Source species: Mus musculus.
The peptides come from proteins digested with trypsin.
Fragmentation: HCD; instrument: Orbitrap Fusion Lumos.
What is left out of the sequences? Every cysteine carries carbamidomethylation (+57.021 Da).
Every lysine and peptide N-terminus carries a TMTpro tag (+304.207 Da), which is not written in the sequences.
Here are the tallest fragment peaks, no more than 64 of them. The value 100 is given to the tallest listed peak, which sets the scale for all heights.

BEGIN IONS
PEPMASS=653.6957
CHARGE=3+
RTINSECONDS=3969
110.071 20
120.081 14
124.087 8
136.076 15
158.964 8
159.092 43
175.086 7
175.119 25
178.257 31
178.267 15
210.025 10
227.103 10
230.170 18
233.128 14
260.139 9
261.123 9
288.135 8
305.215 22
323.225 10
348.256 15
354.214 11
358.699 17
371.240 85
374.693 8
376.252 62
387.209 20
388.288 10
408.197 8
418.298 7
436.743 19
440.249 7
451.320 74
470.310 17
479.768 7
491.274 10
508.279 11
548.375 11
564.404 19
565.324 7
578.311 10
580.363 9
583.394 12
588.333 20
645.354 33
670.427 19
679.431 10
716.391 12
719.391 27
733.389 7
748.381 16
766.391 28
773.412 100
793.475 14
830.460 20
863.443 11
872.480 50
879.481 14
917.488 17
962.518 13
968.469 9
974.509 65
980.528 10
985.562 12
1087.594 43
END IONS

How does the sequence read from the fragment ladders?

For the precursor at m/z 653.6957 in charge state 3+, the neutral mass is 1958.065 Da.

y series from the C-terminal end, starting value H2O + H+ (19.018):
y1 175.119: +156.101 = R
y3 371.240: +196.121 = a gap, perhaps P + V
y4 470.310: +99.070 = V
y5 583.394: +113.084 = L/I
y6 670.427: +87.033 = S
y7 830.460: +160.033 = C(+57.02)
y8 917.488: +87.028 = S
y9 974.509: +57.021 = G
y10 1087.594: +113.085 = L/I
Step from the last y ion to MH+: 871.48 = residues left unassigned

Take a proton (1.007) as the start and read the b series from the N-terminus:
b1 376.252: +375.245 = A with the terminal +304.21
b3 588.333: +212.081 = a gap, perhaps D + P
b4 645.354: +57.021 = G
b5 716.391: +71.037 = A
b6 773.412: +57.021 = G
b7 872.480: +99.068 = V
b8 985.562: +113.082 = L/I

From these steps alone: A[212.081 Da]GAGVLGSCSLV[196.121 Da]R. I and L are not distinguished.

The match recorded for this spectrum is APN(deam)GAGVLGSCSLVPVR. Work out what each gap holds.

Gap 212.081 -> PN(deam) (212.080)
Gap 196.121 -> PV (196.121)
Its calculated mass is 1958.058 Da, and the precursor gives 1958.065.

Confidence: almost certain, 98%
Marked peaks:
175.119,y1
371.240,y3
470.310,y4
583.394,y5
670.427,y6
830.460,y7
917.488,y8
974.509,y9
1087.594,y10
376.252,b1
588.333,b3
645.354,b4
716.391,b5
773.412,b6
872.480,b7
985.562,b8
354.214,y3-NH3
348.256,a1
305.215,whole tag